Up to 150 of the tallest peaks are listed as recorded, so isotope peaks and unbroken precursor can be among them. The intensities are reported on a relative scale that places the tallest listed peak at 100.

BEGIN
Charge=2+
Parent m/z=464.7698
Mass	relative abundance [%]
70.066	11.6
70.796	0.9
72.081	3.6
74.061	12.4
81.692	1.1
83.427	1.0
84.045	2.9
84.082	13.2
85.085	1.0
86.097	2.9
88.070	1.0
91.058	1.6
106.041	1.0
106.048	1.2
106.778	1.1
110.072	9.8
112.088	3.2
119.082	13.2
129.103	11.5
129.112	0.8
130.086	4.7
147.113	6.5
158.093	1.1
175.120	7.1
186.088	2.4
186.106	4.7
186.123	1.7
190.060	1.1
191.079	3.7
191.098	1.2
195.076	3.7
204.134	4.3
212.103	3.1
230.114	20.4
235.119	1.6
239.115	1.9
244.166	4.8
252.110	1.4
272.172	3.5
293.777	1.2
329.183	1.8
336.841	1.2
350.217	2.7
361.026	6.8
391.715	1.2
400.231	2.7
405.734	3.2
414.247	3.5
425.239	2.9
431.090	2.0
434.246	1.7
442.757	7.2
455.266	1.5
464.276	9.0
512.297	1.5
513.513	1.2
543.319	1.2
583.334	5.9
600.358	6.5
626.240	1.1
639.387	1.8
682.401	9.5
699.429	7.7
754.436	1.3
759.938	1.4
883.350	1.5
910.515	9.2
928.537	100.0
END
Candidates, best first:
1) TQVATRPR	near certain, 98%
Modified residues: none
Monoisotopic mass: 927.5250 Da
Error: +0.0 ppm
Matched intensity: 57%
Cleavages seen: 5 of 7
Protein's organism: Streptomyces rimosus
Neutral mass: 927.525 Da
Residues whose order the peaks leave open: A4-R6
Annotation: [(928.54, "p"), (230.11, "b2"), (74.06, "a1"), (70.07, "imm. P"), (682.40, "y6-NH3"), (699.43, "y6"), (175.12, "y1"), (600.36, "y5"), (583.33, "y5-NH3"), (72.08, "imm. V"), (272.17, "y2"), (414.25, "y7²⁺"), (112.09, "imm. R-NH3"), (405.73, "y7-NH3²⁺"), (212.10, "b2-H2O"), (84.05, "imm. Q-NH3"), (350.22, "y6²⁺"), (329.18, "b3"), (512.30, "y4-NH3"), (158.09, "y1-NH3")]

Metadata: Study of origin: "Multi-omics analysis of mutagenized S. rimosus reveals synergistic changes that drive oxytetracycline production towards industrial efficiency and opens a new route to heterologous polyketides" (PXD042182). The sample originates from Streptomyces rimosus subsp. rimosus. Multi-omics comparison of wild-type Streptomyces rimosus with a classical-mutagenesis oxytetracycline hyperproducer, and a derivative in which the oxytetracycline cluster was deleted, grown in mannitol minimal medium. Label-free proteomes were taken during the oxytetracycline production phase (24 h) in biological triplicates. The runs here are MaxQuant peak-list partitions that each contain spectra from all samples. Peptides were generated by digestion with trypsin. The instrument used was Q Exactive HF. Fragment m/z values are singly charged equivalents where a charge could be assigned, and as recorded otherwise.